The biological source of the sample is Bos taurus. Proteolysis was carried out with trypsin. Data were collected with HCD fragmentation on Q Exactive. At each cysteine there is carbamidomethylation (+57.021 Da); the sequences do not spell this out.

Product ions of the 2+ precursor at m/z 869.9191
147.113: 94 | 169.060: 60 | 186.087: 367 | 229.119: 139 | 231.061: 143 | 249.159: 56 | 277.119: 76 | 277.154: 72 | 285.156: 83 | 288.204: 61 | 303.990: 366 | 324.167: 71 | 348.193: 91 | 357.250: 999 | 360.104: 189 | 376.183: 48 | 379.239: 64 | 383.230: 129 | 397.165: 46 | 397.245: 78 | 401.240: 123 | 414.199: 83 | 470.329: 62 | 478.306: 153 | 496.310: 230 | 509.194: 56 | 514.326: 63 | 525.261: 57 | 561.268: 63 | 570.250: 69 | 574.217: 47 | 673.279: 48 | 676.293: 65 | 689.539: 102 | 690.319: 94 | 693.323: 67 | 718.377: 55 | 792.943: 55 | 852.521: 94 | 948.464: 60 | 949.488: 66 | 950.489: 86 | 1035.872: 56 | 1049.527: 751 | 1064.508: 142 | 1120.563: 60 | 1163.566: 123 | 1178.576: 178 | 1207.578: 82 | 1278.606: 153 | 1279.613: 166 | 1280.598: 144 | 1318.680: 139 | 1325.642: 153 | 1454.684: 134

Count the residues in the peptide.
Length: 15 residues.

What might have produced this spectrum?
- GQVEFEPSFSQEVQK (prob. 99%)

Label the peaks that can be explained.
[(147.113, "y1"), (718.377, "y6"), (1049.527, "y9"), (525.261, "y9^2"), (1178.576, "y10"), (1325.642, "y11"), (1454.684, "y12"), (186.087, "b2"), (285.156, "b3"), (414.199, "b4"), (561.268, "b5"), (690.319, "b6"), (169.060, "b2-NH3"), (673.279, "b6-NH3"), (676.293, "internal-PSFSQE")]

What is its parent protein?
Glutathione hydrolase 5 proenzyme (GGT5, A0AAA9TEN6), residues 532 to 546.